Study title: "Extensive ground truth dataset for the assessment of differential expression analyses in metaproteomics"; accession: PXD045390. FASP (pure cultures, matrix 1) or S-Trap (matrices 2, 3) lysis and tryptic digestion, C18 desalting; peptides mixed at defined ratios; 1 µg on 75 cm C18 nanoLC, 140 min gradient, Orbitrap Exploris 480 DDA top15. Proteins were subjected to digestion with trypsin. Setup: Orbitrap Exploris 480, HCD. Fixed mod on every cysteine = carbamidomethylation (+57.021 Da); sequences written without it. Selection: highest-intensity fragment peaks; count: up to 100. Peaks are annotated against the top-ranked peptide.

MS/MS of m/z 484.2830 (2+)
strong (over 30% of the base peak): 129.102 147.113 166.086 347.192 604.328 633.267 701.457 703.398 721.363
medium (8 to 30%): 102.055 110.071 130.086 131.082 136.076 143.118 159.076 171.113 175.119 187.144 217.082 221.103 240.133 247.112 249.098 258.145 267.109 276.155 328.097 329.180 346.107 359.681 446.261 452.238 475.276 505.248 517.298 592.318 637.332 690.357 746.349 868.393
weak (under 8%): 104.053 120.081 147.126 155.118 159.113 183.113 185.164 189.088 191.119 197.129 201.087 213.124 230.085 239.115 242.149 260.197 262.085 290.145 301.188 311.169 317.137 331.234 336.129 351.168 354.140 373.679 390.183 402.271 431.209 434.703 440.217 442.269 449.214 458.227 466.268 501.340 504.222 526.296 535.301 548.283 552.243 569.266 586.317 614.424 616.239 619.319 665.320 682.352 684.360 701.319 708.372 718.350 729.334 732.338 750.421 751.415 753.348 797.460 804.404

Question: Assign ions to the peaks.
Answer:
147.113,y1
129.102,y1-H2O
701.457,y7
267.109,b2
249.098,b2-H2O
130.086,y1-NH3
102.055,a1
110.071,imm(H)
690.357,b7-H2O
637.332,b6
475.276,p-H2O^2
260.197,y2
402.271,y4
708.372,b7
619.319,b6-H2O
336.129,b3-H2O
501.340,y5
614.424,y6
548.283,b5-H2O
354.140,b3
449.214,b4-H2O
242.149,int(VAA)
239.115,a2
331.234,y3

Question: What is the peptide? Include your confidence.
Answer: EHSLVAALK
Certainty: 99%
Lower-ranked matches: -
Probably mixed in: M(+15.99)NKNELVSAVAEK, charge 3, m/z 483.59; its peaks: b2 262.085, y2 276.155, y3 347.192, b3 390.183, y4 446.261, b4 504.222, y5 517.298, y6 604.328, b5 633.267, y7 703.398, b6 746.349